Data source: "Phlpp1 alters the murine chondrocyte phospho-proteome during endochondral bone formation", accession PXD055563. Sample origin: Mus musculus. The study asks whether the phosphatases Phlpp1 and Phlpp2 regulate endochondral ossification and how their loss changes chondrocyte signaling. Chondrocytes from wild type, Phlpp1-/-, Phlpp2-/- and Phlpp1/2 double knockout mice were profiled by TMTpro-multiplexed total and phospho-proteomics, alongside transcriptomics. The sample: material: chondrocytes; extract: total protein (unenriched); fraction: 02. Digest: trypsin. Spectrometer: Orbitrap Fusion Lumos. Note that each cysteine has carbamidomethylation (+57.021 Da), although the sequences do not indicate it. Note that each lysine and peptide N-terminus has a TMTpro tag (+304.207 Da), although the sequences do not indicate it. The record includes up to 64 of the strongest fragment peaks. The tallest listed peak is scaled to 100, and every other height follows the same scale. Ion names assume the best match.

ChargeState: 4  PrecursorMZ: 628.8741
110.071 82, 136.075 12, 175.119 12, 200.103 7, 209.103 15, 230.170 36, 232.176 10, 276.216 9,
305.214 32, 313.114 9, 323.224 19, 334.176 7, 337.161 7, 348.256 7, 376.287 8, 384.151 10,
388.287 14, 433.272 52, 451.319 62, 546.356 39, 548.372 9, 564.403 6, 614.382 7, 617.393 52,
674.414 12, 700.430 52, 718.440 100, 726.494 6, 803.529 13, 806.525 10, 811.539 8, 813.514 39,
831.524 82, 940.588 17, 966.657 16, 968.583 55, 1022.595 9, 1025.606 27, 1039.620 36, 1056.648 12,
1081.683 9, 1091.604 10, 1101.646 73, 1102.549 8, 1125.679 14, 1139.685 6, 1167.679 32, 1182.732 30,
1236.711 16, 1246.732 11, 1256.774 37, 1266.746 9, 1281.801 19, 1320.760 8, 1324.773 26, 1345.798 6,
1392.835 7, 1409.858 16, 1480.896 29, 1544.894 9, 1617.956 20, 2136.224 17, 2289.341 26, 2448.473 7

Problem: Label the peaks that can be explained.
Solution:
718.440: b4
831.524: b5
110.071: immonium H
451.319: y1
968.583: b6
617.393: b3
700.430: b4-H2O
433.272: b1
813.514: b5-H2O
546.356: b2
1039.620: b7
1167.679: b8
305.214: whole tag
1182.732: y5-CH4SO
1480.896: y8-CH4SO
1617.956: y9-CH4SO
1281.801: y6-CH4SO
940.588: a6
966.657: y3-CH4SO
1409.858: y7-CH4SO
209.103: internal HA
803.529: a5
1246.732: y5
1081.683: y4-CH4SO
1544.894: y8
1266.746: b9
1022.595: b7-NH3
337.161: internal HAQ
200.103: internal AQ
1139.685: a8
1345.798: y6

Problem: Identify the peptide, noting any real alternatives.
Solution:
1. QIATLHAQVTDM(+15.99)KK | 0.99

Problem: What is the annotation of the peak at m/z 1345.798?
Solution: Identity of m/z 1345.798: y6 - the last 6 residues (VTDMKK), charge 1+.

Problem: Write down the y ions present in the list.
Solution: y1, y5, y6 and y8.